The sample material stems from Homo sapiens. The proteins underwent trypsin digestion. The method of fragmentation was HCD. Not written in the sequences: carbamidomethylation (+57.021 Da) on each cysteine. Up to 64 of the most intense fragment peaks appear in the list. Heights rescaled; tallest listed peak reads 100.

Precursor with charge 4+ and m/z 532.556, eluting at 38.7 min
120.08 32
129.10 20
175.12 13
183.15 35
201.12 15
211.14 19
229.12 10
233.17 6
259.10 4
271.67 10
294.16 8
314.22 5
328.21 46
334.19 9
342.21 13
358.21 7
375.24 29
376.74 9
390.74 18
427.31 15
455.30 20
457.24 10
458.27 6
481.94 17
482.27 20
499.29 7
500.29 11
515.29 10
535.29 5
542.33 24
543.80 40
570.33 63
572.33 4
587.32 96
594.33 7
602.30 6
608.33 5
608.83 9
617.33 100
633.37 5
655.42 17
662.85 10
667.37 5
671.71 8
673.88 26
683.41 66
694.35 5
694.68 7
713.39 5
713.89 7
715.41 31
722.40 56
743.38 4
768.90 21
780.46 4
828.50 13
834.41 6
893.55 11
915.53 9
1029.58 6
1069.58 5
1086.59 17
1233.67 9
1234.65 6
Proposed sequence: [Acetyl]-IDTKAIPLFGNSLKPDSLR
Confidence: 90%
Modifications: acetylation on the N-terminus
Explained intensity: 57%
Cleavages seen: 11 of 18
Source protein: Aldo-keto reductase family 7 member A3 (AKR7A3, O95154)
Species: Homo sapiens
Measured neutral mass: 2126.195 Da
Explained peaks: 120.08 imm. F, 175.12 y1, 183.15 int(IP-CO), 201.12 int(SL), 211.14 int(IP), 259.10 int(GNS), 294.16 y5++, 358.21 y6++, 375.24 y3, 458.27 y8++, 481.94 y13+++, 482.27 y13+++ isotope, 515.29 y9++, 535.29 y10-NH3++, 543.80 y10++, 587.32 y5, 608.33 y11-H2O++, 608.83 y11-NH3++, 617.33 y11++, 667.37 b6-NH3, 673.88 y12++, 713.89 y13-NH3++, 715.41 y6, 722.40 y13++, 828.50 y7, 915.53 y8, 1029.58 y9, 1069.58 y10-NH3, 1086.59 y10, 1233.67 y11